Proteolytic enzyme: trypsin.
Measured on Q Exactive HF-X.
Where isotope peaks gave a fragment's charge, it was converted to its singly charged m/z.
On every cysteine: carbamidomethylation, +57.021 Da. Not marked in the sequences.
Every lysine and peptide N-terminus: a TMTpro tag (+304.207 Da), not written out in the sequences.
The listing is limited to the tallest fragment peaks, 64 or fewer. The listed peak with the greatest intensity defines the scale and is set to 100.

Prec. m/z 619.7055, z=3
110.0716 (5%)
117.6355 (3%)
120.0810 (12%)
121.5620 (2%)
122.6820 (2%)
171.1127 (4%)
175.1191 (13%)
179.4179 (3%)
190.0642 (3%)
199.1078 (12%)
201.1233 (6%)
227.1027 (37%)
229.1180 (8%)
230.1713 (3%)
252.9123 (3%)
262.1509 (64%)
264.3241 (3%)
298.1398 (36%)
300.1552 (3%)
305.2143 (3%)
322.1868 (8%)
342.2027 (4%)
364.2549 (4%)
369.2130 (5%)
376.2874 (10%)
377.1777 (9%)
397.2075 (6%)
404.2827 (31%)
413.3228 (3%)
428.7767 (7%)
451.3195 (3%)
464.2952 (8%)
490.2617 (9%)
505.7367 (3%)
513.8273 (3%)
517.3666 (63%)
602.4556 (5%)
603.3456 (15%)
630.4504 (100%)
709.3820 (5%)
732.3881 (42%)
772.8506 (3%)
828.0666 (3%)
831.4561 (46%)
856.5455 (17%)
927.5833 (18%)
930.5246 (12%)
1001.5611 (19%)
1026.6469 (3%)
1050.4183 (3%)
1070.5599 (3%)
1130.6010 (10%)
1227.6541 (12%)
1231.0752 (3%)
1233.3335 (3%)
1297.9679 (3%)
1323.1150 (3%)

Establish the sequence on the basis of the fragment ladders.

The 3+ precursor ion, m/z 619.7055, has neutral mass 1856.095 Da.

y ions read from the C-terminal end; the starting point is water plus a proton (19.018):
y1 175.1191: +156.1013 = R
y2 262.1509: +87.0318 = S
y3 377.1777: +115.0268 = D
y4 490.2617: +113.0840 = L/I
y5 603.3456: +113.0839 = L/I
y6 732.3881: +129.0425 = E
y7 831.4561: +99.0680 = V
y8 930.5246: +99.0685 = V
y9 1001.5611: +71.0365 = A
y10 1130.6010: +129.0399 = E
y11 1227.6541: +97.0531 = P
From the last y ion to the whole peptide (MH+): 629.45 = a gap (residues unknown)

We read the b series from the N-terminus, starting from a proton (1.007):
b1 404.2827: +403.2754 = V with the terminal +304.21
b2 517.3666: +113.0839 = L/I
b3 630.4504: +113.0838 = L/I
b5 856.5455: +226.0951 = maybe E + P; order not shown
b6 927.5833: +71.0378 = A
b7 1026.6469: +99.0636 = V

Calculated mass 1856.094 Da; matched peptide VIIPEAVVEILDSR. Telling L from I takes more than these masses.

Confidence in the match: 0.99
Fragment matches: 171.1127 = internal-AV; 175.1191 = y1; 199.1078 = internal-PE-CO; 201.1233 = internal-VE-CO; 227.1027 = internal-PE; 229.1180 = internal-VE; 262.1509 = y2; 298.1398 = internal-PEA; 300.1552 = internal-EAV; 305.2143 = cleaved tag; 342.2027 = internal-VEI; 376.2874 = a1; 377.1777 = y3; 397.2075 = internal-PEAV; 404.2827 = b1; 490.2617 = y4; 517.3666 = b2; 602.4556 = a3; 603.3456 = y5; 630.4504 = b3; 732.3881 = y6; 831.4561 = y7; 856.5455 = b5; 927.5833 = b6; 930.5246 = y8; 1001.5611 = y9; 1026.6469 = b7; 1130.6010 = y10; 1227.6541 = y11